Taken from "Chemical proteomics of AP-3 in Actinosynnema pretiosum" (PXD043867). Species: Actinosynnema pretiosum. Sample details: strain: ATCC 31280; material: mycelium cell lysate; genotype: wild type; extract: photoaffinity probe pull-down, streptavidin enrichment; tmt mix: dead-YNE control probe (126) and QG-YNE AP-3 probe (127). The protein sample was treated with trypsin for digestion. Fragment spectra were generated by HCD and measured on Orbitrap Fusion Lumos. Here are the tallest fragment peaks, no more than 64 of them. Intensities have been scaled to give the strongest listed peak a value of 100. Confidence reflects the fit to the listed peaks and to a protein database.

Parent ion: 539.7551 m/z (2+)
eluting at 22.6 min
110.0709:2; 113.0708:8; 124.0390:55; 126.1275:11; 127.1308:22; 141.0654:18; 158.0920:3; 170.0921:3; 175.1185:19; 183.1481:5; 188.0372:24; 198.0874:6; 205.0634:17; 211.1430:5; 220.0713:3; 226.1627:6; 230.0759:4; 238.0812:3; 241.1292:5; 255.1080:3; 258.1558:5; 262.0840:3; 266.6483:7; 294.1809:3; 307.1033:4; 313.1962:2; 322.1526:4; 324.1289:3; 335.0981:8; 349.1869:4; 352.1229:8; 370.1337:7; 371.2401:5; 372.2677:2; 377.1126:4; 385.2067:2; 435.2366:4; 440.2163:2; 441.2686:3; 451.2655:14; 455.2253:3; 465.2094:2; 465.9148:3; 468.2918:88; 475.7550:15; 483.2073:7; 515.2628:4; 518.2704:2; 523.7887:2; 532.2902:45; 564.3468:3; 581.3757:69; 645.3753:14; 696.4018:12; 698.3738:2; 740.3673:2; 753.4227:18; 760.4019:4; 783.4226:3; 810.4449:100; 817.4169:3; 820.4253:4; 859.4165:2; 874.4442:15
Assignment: GM[+15.9949]GGDLPLM[+15.9949]R (confidence 0.99)
Mods: oxidation on M2 and oxidation on M9
Calculated mass: 1077.4947 Da
Intensity explained: 63%
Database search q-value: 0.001
Taxon: Actinosynnema pretiosum
Assignments: 141.07 (b2-CH4SO), 158.09 (y1-NH3), 175.12 (y1), 198.09 (b3-CH4SO), 205.06 (b2), 255.11 (b4-CH4SO), 258.16 (y2-CH4SO), 262.08 (b3), 322.15 (y2), 370.13 (b5-CH4SO), 371.24 (y3-CH4SO), 435.24 (y3), 468.29 (y4-CH4SO), 515.26 (y4-NH3), 532.29 (y4), 581.38 (y5-CH4SO), 645.38 (y5), 696.40 (y6-CH4SO), 753.42 (y7-CH4SO), 760.40 (y6), 810.44 (y8-CH4SO), 817.42 (y7), 874.44 (y8)